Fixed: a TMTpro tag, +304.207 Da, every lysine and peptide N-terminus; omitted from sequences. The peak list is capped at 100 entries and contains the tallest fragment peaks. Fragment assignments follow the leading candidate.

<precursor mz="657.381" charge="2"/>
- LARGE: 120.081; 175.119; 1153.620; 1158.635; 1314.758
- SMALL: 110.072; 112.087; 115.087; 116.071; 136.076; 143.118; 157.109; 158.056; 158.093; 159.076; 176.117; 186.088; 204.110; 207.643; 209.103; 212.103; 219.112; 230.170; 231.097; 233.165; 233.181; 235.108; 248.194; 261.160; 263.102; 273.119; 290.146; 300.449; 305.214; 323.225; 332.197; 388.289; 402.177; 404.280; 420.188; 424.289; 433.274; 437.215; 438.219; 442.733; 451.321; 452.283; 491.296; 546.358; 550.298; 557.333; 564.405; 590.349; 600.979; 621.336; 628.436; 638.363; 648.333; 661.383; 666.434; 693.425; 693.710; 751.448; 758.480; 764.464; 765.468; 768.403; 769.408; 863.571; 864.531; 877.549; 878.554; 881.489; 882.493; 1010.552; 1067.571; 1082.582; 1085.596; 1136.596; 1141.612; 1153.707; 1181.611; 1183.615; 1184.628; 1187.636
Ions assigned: 175.12 y1 +R; 290.15 y2 +D; 437.22 y3 +F; 550.30 y4 +L; 621.34 y5 +A; 768.40 y6 +F; 881.49 y7 +L; 433.27 b1 +Q; 546.36 b2 +L; 693.43 b3 +F; 764.46 b4 +A; 877.55 b5 +L; 157.11 y1-H2O; 158.09 y1-NH3; 273.12 y2-NH3; 420.19 y3-NH3; 332.20 int. LFA; 112.09 immonium R-NH3; 120.08 immonium F; 305.21 intact tag
Plausible peptides:
  QLFALFDR, probability 99%
Mods: only the fixed ones
Calculated monoisotopic mass: 1312.7464 Da
Cleavages seen: 7 of 7
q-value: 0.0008
Source protein: Lysophosphatidylcholine acyltransferase 2 (LPCAT2, Q7L5N7)
Species: Homo sapiens
Measured neutral mass: 1312.747 Da
Order not fixed by the main ion series: none

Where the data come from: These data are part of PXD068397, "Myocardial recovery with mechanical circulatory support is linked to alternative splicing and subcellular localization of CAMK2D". The sample comes from Homo sapiens. Digestion: trypsin. Instrument = Q Exactive HF-X. Fragment peaks have been charge-reduced to 1+ wherever their charge could be determined.